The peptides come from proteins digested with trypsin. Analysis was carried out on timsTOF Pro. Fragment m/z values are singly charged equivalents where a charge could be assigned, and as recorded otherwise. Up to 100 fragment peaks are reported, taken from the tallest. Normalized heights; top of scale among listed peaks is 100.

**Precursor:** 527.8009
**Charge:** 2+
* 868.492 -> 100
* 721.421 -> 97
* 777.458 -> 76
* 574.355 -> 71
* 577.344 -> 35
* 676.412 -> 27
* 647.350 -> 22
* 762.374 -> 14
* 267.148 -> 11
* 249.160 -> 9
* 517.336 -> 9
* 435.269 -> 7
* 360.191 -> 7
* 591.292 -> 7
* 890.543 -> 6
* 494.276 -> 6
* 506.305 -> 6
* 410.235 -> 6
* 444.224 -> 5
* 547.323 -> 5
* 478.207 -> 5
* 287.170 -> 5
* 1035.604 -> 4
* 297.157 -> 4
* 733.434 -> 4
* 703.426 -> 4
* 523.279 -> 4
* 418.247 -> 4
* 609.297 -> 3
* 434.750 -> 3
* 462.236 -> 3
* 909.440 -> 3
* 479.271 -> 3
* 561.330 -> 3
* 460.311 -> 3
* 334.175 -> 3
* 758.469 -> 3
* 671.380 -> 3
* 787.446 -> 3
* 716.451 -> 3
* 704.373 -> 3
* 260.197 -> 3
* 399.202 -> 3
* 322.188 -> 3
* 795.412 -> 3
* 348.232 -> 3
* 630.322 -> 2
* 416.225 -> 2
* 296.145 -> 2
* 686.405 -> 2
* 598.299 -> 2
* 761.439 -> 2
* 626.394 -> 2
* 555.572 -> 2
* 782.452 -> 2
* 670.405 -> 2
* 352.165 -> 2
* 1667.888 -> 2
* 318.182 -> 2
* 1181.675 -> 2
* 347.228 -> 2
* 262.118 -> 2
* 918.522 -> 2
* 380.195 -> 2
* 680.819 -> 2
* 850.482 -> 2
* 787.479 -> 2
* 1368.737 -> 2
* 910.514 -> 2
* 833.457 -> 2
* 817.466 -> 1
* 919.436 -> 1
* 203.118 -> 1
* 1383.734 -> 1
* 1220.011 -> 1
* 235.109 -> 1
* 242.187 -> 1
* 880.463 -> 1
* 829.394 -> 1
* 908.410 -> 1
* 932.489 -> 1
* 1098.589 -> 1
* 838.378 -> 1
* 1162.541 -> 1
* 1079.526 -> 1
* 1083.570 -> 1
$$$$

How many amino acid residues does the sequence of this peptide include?
A total of 10 residues.

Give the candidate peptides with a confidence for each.
1. SVFFGGLSIK: 99%

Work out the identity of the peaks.
| m/z | ion |
|---|---|
| 242.187 | y2-H2O |
| 260.197 | y2 |
| 262.118 | int(FGG) |
| 334.175 | b3 |
| 347.228 | y3 |
| 352.165 | int(FFG) |
| 434.750 | y8++ |
| 460.311 | y4 |
| 517.336 | y5 |
| 574.355 | y6 |
| 721.421 | y7 |
| 795.412 | b8 |
| 850.482 | y8-H2O |
| 868.492 | y8 |